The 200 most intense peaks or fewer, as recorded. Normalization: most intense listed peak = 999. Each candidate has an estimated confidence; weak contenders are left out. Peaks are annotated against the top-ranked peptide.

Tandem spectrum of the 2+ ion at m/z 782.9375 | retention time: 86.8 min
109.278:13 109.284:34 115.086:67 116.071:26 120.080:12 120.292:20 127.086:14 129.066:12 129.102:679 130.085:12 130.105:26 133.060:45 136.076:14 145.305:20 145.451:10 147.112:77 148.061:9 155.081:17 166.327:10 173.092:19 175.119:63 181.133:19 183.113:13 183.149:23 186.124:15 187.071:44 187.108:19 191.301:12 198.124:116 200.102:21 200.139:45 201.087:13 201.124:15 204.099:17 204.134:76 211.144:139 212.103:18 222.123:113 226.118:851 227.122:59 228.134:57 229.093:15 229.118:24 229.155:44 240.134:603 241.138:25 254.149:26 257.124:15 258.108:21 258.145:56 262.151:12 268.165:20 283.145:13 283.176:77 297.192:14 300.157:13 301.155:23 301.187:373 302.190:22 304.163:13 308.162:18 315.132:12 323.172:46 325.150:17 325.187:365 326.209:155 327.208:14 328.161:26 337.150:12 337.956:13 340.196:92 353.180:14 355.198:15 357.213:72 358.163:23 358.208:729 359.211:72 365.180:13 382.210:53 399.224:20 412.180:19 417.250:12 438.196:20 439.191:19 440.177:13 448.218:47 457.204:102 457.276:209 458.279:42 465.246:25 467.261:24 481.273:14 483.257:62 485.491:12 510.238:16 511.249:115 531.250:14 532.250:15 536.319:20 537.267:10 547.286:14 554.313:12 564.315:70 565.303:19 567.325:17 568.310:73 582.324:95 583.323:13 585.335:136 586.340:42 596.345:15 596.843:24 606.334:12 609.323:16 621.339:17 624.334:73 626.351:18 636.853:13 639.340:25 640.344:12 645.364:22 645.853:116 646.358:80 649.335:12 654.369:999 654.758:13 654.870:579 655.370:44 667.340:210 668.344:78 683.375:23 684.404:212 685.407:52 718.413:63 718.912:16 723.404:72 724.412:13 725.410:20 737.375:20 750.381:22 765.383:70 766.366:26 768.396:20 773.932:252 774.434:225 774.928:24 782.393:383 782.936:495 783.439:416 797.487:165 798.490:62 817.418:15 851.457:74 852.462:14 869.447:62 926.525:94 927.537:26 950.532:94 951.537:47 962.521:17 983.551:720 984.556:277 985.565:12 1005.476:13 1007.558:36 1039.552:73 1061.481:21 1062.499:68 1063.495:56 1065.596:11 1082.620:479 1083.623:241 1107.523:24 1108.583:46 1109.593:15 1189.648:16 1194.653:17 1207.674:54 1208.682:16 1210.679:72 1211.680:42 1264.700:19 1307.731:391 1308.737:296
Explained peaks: [(127.086, "internal GP-CO"), (129.102, "y1-H2O"), (130.085, "y1-NH3"), (130.105, "y1-H2O isotope"), (147.112, "y1"), (155.081, "internal GP"), (186.124, "y2-H2O"), (187.071, "internal GE"), (187.108, "y2-NH3"), (198.124, "internal PQ-CO"), (200.139, "internal QV-CO"), (204.134, "y2"), (212.103, "internal GPG"), (226.118, "internal PQ"), (227.122, "internal PQ isotope"), (228.134, "internal QV"), (240.134, "b2-H2O"), (241.138, "b2-H2O isotope"), (254.149, "internal VGP"), (258.145, "b2"), (283.176, "y3-H2O"), (300.157, "internal GEI"), (301.187, "y3"), (302.190, "y3 isotope"), (325.187, "internal PQV"), (340.196, "y4-H2O"), (355.198, "b3"), (358.208, "y4"), (359.211, "y4 isotope"), (382.210, "internal PQVG"), (399.224, "internal VGEI"), (457.276, "y5"), (458.279, "y5 isotope"), (465.246, "b4-H2O"), (483.257, "b4"), (511.249, "internal PQVGE"), (564.315, "b5-H2O"), (565.303, "b5-NH3"), (568.310, "y6-NH3"), (582.324, "b5"), (583.323, "b5 isotope"), (585.335, "y6"), (586.340, "y6 isotope"), (596.843, "y12-H2O++"), (621.339, "b6-H2O"), (624.334, "b12-NH3++"), (639.340, "b6"), (640.344, "b6 isotope"), (645.364, "y13-H2O++"), (645.853, "y13-NH3++"), (646.358, "y13-NH3++ isotope"), (654.369, "y13++"), (654.870, "y13++ isotope"), (655.370, "y13++ 2nd isotope"), (684.404, "y7"), (685.407, "y7 isotope"), (718.413, "y14++"), (718.912, "y14++ isotope"), (750.381, "b7-H2O"), (773.932, "precursor-H2O++"), (774.434, "precursor-H2O++ isotope"), (774.928, "precursor-H2O++ 2nd isotope"), (782.936, "precursor++"), (783.439, "precursor++ isotope"), (797.487, "y8"), (798.490, "y8 isotope"), (926.525, "y9"), (962.521, "b9-H2O"), (983.551, "y10"), (984.556, "y10 isotope"), (985.565, "y10 2nd isotope"), (1065.596, "y11-NH3"), (1082.620, "y11"), (1083.623, "y11 isotope"), (1189.648, "b11-H2O"), (1207.674, "b11"), (1208.682, "b11 isotope"), (1210.679, "y12"), (1211.680, "y12 isotope"), (1264.700, "b12"), (1307.731, "y13"), (1308.737, "y13 isotope")]
Proposed peptide: EKPQVGEIVQVGPGK
Match probability: 99%
Elemental formula: C69H117N19O22
Theoretical neutral mass: 1563.8621 Da
Precursor error: -1.0 ppm
Share of listed intensity explained: 78%
Bonds covered: 14 of 14
Residues whose order the peaks leave open: none

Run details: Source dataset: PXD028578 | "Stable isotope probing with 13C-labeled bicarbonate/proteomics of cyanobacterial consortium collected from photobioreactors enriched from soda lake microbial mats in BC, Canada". Stable isotope probing with 13C-bicarbonate combined with metaproteomics was used to follow carbon transfer from the cyanobacterium Candidatus Phormidium alkaliphilum to heterotrophic members of an alkaliphilic soda-lake consortium. Cultures from a stirred photobioreactor received 2% 13C bicarbonate under a 16:8 h light:dark cycle. Samples were taken initially and at the end of each day and night over two days. Experimental condition: organism: cyanobacterial consortium (Candidatus Phormidium alkaliphilum with heterotrophic bacteria); material: cell pellet; treatment: 13C-bicarbonate (2% 13C); setting: stirred photobioreactor, 16:8 h light:dark. The protease here was trypsin. How were the spectra acquired? On Q Exactive, using HCD.